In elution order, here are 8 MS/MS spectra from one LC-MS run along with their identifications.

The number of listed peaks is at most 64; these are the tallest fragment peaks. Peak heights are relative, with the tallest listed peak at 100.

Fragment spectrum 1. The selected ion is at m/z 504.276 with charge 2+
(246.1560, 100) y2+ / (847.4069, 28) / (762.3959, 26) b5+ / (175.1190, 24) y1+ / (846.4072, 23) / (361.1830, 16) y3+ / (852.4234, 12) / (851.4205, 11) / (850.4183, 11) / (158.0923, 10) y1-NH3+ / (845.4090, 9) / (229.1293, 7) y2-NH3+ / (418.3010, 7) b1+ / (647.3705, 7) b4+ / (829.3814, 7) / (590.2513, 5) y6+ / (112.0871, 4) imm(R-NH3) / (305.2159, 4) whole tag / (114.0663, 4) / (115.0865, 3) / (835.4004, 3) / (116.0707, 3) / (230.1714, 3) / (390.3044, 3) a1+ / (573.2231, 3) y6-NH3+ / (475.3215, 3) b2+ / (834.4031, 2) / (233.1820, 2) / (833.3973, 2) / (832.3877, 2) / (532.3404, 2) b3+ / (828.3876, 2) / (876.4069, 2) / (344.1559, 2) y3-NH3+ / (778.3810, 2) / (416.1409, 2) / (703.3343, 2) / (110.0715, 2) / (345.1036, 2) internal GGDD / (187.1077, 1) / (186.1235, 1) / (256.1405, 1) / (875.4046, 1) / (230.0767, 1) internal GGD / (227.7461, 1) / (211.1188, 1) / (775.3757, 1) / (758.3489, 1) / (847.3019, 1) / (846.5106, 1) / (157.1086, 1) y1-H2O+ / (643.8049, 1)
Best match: [TMTpro]-LGGDDAR
Match probability: 99%
Other candidates: nothing close
Order not fixed by the main ion series: none

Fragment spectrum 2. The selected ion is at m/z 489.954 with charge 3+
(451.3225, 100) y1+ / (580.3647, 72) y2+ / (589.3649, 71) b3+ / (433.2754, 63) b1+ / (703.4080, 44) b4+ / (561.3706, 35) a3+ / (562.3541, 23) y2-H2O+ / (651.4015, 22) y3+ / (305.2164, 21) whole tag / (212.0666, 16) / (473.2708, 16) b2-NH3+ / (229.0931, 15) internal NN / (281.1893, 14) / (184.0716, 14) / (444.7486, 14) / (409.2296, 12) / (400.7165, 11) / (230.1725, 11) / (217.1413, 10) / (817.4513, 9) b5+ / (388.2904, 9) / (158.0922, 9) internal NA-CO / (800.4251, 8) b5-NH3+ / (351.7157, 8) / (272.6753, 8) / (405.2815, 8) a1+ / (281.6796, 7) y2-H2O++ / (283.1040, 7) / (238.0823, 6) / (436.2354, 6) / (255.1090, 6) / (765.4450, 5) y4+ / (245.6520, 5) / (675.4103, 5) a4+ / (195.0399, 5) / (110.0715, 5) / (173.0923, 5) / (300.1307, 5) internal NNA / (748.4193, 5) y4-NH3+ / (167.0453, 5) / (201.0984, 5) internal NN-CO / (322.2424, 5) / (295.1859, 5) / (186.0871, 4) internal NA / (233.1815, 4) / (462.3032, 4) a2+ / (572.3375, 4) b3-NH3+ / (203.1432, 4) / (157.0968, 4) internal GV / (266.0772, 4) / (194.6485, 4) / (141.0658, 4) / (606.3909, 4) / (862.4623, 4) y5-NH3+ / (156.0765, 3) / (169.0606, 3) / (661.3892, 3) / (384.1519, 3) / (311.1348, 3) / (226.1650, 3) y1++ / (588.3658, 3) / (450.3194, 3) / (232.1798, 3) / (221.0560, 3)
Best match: [TMTpro]-QGVNNAEK[TMTpro]
Match probability: 99%
Other candidates: nothing close
Order not fixed by the main ion series: G2-V3

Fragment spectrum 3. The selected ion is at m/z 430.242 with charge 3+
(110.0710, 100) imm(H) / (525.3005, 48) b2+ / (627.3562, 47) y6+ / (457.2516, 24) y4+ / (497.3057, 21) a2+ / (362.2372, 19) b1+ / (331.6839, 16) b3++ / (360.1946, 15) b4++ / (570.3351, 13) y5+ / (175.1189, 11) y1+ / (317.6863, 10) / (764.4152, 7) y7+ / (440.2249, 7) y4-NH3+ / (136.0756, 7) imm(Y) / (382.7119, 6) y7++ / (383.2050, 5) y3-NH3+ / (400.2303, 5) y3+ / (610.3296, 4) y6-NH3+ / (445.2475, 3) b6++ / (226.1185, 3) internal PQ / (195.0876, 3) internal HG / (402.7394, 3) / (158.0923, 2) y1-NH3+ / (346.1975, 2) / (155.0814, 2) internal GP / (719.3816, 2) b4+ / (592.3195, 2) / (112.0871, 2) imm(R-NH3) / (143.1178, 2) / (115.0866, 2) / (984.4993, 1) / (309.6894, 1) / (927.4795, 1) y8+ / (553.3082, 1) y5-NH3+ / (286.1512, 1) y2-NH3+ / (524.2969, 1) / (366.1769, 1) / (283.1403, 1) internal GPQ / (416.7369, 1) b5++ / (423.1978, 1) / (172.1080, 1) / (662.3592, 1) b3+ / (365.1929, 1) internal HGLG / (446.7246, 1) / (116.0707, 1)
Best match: [TMTpro]-GYHGLGPQR
Match probability: 99%
Other candidates: nothing close
Order not fixed by the main ion series: P7-Q8

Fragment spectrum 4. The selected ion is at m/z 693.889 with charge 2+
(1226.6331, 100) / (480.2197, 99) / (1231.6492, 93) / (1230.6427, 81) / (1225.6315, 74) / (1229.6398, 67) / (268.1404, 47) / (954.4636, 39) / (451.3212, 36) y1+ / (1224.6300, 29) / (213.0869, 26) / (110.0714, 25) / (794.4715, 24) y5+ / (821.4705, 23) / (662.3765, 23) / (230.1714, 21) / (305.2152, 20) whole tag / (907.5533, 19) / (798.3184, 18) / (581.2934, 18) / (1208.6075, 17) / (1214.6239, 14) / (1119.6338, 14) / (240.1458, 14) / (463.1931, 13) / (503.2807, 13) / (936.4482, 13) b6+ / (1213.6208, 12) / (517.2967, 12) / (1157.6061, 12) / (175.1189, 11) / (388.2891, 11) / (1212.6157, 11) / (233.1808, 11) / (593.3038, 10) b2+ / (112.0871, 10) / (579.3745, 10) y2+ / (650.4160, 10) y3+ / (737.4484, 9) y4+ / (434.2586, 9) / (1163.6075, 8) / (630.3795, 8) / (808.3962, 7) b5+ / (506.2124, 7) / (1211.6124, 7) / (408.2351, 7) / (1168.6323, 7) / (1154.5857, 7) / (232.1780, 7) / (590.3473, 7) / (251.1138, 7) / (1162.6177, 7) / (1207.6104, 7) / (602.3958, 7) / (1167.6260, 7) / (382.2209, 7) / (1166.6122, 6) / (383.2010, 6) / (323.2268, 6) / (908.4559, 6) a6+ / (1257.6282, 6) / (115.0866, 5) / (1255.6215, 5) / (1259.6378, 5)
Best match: [TMTpro]-C[Carbamidomethyl]QGSAQK[TMTpro]
Match probability: 90%
Other candidates: nothing close
Order not fixed by the main ion series: C1-Q2

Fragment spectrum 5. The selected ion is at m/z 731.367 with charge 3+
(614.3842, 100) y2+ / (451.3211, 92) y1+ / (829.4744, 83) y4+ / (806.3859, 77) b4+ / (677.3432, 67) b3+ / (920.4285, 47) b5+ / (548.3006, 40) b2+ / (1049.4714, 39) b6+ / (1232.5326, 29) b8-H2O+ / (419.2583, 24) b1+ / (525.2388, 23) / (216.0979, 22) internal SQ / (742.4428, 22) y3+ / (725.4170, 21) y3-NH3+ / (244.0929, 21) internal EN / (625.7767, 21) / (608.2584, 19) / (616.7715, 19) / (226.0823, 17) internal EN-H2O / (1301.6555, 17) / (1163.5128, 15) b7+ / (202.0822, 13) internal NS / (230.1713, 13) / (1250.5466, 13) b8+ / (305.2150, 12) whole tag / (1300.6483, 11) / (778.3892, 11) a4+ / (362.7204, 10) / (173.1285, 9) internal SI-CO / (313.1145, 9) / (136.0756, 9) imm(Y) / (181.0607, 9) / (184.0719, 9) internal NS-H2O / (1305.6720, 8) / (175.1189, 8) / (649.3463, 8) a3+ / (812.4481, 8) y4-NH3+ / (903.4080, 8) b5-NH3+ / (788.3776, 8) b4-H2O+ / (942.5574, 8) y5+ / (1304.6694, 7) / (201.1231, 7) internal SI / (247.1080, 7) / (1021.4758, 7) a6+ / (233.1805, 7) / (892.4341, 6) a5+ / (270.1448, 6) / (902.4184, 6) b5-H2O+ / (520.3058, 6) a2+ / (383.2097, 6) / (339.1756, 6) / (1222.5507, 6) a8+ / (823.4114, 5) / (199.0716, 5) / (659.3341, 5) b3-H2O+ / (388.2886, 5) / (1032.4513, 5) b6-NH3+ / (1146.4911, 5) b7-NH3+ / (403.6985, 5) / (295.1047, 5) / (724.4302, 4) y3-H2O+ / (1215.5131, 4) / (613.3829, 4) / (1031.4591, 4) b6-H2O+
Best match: [TMTpro]-NEEENENSISQYK[TMTpro]
Match probability: 90%
Other candidates: nothing close
Order not fixed by the main ion series: none

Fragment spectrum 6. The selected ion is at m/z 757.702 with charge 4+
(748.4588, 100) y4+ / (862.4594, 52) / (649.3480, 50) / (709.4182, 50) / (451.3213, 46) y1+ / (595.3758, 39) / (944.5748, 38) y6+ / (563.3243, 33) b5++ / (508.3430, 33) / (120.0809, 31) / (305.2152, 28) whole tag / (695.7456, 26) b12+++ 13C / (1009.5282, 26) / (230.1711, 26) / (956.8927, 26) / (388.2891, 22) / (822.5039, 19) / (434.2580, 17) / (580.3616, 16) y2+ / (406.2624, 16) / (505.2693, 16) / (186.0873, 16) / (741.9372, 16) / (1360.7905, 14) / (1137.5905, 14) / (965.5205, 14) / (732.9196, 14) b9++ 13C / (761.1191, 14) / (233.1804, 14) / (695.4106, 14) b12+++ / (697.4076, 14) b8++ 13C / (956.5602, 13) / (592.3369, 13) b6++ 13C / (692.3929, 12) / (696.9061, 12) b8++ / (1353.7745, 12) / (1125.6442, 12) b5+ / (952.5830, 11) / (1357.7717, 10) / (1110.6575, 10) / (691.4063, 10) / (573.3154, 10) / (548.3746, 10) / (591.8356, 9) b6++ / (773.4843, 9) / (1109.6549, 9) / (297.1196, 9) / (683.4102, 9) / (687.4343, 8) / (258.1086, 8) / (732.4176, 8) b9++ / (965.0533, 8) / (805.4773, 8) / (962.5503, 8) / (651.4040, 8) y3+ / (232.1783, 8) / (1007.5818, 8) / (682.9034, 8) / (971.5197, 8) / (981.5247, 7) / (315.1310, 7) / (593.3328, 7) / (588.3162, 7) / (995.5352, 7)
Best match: [TMTpro]-K[TMTpro]EGSDGPLATSK[TMTpro]PVPAEK[TMTpro]
Match probability: 99%
Other candidates: nothing close
Order not fixed by the main ion series: K1-D5, P7-L8, T10-K12, P13-V14
Likely interfering peptide: [TMTpro]-ESQVNFQEGQLNSGK[TMTpro], 3+, precursor 758.41. Ions: y2+ 508.3430, y3+ 595.3758, b3+ 649.3480, y4+ 709.4182, y5+ 822.5039, b5+ 862.4594, y7+ 1007.5818, b6+ 1009.5282, b7+ 1137.5905

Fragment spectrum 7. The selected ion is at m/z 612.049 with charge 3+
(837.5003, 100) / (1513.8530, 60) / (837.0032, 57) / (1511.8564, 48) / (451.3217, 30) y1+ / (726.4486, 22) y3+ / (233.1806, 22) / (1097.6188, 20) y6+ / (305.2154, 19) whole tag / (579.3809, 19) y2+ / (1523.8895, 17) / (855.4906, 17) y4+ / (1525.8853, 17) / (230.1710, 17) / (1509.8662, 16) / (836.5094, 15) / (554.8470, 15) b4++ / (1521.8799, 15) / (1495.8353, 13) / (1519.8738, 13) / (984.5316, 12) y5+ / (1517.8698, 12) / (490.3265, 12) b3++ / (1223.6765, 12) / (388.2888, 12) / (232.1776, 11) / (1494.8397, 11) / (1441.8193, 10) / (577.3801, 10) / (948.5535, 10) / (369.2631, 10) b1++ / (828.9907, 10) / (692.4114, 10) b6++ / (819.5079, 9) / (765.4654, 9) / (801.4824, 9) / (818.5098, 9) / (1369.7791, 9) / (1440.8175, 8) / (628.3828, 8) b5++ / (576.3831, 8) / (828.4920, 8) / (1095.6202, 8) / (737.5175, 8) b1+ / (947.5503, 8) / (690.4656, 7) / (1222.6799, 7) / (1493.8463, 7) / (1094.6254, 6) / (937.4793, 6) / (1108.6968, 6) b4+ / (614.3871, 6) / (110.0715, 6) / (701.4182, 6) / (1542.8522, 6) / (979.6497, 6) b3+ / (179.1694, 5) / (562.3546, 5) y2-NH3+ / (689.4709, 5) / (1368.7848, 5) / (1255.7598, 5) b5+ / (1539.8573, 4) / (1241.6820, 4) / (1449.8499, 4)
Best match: [TMTpro]-K[TMTpro]LEEFQK[TMTpro]
Match probability: 99%
Other candidates: nothing close
Order not fixed by the main ion series: none

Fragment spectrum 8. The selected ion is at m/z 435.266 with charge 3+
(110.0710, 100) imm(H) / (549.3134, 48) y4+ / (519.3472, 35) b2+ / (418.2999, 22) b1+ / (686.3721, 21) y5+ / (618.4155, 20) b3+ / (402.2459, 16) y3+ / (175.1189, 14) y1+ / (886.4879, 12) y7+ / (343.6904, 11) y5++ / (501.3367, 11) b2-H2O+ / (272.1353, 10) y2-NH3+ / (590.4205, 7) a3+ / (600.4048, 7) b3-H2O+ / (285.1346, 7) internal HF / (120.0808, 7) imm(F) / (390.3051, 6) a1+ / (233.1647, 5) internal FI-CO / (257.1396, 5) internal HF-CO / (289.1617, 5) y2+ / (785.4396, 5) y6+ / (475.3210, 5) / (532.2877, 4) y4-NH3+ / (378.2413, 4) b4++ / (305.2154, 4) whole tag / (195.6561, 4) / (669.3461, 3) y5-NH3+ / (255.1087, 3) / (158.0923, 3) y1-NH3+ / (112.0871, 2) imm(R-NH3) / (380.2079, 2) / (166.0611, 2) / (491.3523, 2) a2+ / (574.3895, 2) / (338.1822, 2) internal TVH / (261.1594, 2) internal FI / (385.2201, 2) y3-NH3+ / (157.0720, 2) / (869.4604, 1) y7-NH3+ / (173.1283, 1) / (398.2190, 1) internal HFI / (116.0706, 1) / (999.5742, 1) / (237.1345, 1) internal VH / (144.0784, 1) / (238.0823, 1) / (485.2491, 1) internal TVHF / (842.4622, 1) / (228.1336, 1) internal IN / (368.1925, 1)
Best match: [TMTpro]-ITVHFINR
Match probability: 99%
Other candidates: nothing close
Order not fixed by the main ion series: none

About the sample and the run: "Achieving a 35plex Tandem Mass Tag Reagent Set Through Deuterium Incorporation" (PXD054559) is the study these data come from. Sample origin: Homo sapiens. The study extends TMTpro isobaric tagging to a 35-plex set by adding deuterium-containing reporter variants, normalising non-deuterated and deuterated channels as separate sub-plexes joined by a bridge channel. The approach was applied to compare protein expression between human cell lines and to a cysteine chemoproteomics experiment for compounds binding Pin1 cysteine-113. Experimental condition: material: cells. For digestion, trypsin was used. For these spectra the fragmentation method was HCD.